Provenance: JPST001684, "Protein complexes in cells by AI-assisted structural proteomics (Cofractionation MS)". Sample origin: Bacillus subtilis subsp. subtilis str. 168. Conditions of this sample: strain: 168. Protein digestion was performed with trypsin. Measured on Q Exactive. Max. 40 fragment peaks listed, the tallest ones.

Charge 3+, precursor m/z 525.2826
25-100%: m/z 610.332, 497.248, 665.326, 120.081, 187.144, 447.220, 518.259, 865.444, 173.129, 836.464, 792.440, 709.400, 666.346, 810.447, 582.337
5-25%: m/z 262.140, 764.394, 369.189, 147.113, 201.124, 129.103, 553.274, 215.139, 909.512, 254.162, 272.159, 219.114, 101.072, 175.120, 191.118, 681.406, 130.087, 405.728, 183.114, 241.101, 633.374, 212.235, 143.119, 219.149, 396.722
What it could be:
- RPDQLVTVFAGQDK [very high, 99%]
Modified residues: none
Monoisotopic mass: 1572.8260 Da
Error: -0.0 ppm
Intensity explained: 79%
Cleavages seen: 11 of 13
Organism: Bacillus subtilis
Neutral mass: 1572.826 Da
Order not fixed by the main ion series: R1-P2, G11-Q12
Explained peaks:
mz,ion
101.07,Imm-Q
120.08,Imm-F
129.10,y1-18
130.09,y1-17
147.11,y1
173.13,internal-VT-28
183.11,internal-VT-18
191.12,internal-FA-28
201.12,internal-VT
219.11,internal-FA
254.16,b2
262.14,y2
369.19,b3
396.72,b7-18(2+)
405.73,b7(2+)
447.22,y4
497.25,b4
518.26,y5
582.34,a5
610.33,b5
665.33,y6
681.41,a6
709.40,b6
764.39,y7
792.44,b7-18
810.45,b7
865.44,y8
909.51,b8